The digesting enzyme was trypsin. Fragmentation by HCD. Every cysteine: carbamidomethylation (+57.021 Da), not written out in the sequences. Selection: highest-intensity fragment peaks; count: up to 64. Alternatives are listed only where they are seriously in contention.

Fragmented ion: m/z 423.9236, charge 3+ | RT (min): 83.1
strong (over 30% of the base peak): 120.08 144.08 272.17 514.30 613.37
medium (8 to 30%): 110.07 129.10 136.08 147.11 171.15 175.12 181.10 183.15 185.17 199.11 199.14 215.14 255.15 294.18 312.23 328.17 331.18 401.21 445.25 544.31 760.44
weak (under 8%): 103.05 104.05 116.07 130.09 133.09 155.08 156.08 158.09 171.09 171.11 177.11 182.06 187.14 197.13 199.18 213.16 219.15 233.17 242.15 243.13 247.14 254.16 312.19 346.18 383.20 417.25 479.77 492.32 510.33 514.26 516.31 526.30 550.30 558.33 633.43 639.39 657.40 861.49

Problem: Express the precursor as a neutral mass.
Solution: 1268.749 Da, which is the difference m/z − 1.00728 multiplied by 3.

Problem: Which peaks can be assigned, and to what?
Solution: 175.12 y1, 272.17 y2, 401.21 y3, 514.30 y4, 613.37 y5, 760.44 y6, 861.49 y7, 479.77 y8(2+), 199.14 b2, 312.23 b3, 510.33 b5, 657.40 b6, 158.09 y1-NH3, 254.16 y2-H2O, 255.15 y2-NH3, 383.20 y3-H2O, 492.32 b5-H2O, 639.39 b6-H2O, 171.15 a2, 171.11 internal PT-CO, 181.10 internal PT-H2O, 185.17 internal VL-CO, 199.11 internal PT, 213.16 internal VL, 215.14 internal LE-CO, 219.15 internal FV-CO, 243.13 internal LE, 247.14 internal FV, 294.18 internal LPT-H2O, 312.19 internal LPT, 328.17 internal PTF-H2O, 346.18 internal PTF, 445.25 internal PTFV, 558.33 internal PTFVL, 120.08 imm F

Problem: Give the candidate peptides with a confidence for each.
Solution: VVLPTFVLEPR (prob. 99%)

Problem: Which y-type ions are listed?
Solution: y1, y2, y3, y4, y5, y6, y7 and y8.

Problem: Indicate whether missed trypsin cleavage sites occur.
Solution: Missed sites: 0.